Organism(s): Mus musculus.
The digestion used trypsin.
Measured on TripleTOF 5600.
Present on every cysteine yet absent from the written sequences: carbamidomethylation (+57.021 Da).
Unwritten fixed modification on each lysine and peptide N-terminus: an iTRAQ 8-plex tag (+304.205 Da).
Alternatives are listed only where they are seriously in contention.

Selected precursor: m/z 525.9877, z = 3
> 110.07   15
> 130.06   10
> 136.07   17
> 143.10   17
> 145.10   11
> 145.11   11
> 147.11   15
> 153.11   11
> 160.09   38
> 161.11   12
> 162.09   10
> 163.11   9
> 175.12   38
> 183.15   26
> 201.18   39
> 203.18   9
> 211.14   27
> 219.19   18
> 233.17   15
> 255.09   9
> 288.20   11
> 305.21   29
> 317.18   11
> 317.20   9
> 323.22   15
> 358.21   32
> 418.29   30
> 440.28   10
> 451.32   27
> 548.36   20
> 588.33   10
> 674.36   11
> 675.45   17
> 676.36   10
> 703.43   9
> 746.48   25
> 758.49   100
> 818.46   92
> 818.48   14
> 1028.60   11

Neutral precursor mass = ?
1574.941 Da; that is (m/z − 1.00728) times 3.

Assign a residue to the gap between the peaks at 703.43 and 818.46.
Difference 115.03, in line with aspartate (D) (residue mass 115.03).

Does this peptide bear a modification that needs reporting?
No, none.

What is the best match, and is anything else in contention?
IREDPLFIIR (confidence 99%)

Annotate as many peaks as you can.
y1: 175.12
y2: 288.20
intact tag: 305.21
int. PLF: 358.21
b1: 418.29
y4: 548.36
b7++: 588.33
a3: 675.45
b3: 703.43
y6: 758.49
b4: 818.46
b6: 1028.60